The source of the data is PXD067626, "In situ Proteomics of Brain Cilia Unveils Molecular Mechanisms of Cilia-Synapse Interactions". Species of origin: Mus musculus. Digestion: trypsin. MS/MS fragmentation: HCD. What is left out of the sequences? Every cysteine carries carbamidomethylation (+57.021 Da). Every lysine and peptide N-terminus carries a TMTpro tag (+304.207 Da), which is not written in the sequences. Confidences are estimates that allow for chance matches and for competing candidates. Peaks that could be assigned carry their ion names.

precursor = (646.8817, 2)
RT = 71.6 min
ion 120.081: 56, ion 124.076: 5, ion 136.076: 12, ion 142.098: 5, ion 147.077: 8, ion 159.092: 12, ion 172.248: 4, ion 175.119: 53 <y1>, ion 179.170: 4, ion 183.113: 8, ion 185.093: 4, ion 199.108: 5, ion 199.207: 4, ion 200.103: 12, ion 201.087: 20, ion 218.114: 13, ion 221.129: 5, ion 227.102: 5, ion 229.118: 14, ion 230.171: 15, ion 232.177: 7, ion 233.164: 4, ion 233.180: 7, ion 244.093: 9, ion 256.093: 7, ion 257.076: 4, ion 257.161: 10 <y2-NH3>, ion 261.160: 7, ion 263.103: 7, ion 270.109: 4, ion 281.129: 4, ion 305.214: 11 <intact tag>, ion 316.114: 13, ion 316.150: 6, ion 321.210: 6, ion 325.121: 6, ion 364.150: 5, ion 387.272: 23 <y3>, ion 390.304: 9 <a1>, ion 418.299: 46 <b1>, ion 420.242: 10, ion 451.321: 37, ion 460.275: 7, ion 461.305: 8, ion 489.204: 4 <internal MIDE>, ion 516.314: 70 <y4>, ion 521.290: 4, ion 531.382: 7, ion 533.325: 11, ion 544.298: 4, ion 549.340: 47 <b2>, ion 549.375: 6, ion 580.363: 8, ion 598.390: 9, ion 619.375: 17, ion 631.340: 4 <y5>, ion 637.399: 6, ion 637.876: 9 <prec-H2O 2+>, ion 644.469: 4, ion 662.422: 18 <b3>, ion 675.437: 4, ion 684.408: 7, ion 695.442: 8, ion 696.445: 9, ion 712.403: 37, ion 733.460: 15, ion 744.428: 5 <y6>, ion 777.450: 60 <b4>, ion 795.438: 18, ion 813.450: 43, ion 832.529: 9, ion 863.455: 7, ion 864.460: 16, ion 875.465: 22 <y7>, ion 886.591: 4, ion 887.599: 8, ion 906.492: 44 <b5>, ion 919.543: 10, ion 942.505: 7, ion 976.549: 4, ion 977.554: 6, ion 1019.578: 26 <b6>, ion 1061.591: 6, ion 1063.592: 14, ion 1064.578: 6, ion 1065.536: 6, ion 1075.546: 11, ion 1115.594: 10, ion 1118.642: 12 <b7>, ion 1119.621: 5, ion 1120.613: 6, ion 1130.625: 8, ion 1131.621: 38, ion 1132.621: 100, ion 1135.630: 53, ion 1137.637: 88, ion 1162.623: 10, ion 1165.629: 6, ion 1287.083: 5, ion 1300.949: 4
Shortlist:
  LMIDEIVR | almost certain
Mods: only the fixed ones
Formula: C51[13C]7H102N12[15N]2O16S
Bonds covered: 7 of 7
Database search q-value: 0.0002
From protein: Meiosis-specific nuclear structural protein 1 (Mns1, Q61884)
Protein positions: 214-221
Species: Mus musculus
Residues whose order the peaks leave open: none